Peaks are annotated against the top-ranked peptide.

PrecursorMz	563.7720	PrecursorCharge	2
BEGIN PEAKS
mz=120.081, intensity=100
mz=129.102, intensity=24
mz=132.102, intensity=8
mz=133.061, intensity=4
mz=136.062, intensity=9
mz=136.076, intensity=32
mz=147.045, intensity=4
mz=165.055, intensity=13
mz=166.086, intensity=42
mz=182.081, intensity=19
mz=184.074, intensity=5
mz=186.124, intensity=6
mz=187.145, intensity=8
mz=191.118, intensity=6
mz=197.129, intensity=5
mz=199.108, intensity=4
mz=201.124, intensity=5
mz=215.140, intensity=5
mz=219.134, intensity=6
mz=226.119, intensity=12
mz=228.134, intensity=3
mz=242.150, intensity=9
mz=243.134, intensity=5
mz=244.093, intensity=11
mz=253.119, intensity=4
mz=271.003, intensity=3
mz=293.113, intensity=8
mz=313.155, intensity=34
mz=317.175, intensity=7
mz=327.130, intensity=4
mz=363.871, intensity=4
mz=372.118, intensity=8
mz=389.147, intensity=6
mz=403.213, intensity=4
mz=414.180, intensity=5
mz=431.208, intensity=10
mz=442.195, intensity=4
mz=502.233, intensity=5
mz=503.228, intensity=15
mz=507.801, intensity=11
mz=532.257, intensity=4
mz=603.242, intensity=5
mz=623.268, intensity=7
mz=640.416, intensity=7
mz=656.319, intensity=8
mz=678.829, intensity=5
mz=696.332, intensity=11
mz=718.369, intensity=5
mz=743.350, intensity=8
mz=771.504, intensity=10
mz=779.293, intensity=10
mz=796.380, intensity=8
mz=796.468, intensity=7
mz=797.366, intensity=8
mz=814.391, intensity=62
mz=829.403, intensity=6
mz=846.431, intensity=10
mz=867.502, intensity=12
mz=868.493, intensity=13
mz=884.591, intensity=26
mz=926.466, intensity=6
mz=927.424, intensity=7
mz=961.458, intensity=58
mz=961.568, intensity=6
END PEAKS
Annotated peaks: y1 (166.086), y2 (313.155), y6 (696.332), b2 (186.124), b4 (431.208), b6 (656.319), b7 (743.350), b8 (814.391), b9 (961.458), b4-NH3 (414.180), b8-H2O (796.380), b8-NH3 (797.366), a4 (403.213), internal-PQ (226.119), imm F (120.081)
Assignment: GKMNPQSAFF (confidence 99%)
Calculated monoisotopic mass: 1125.5277 Da | Explained intensity: 48% | Source protein: Sterol carrier protein 2 (SCP2, P22307) | Location: 510-519 | Precursor neutral mass: 1125.529 Da | Stretches of unproven order: G1-K2, M3-N4, P5-Q6

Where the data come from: organism=Homo sapiens. Experimental condition: material: primary tumor tissue (colon); clinical group: colorectal adenocarcinoma; extract: HLA class I peptides (W6/32 immunoprecipitation). These are peptides measured without any protease digest. The spectra were recorded on Orbitrap Ascend.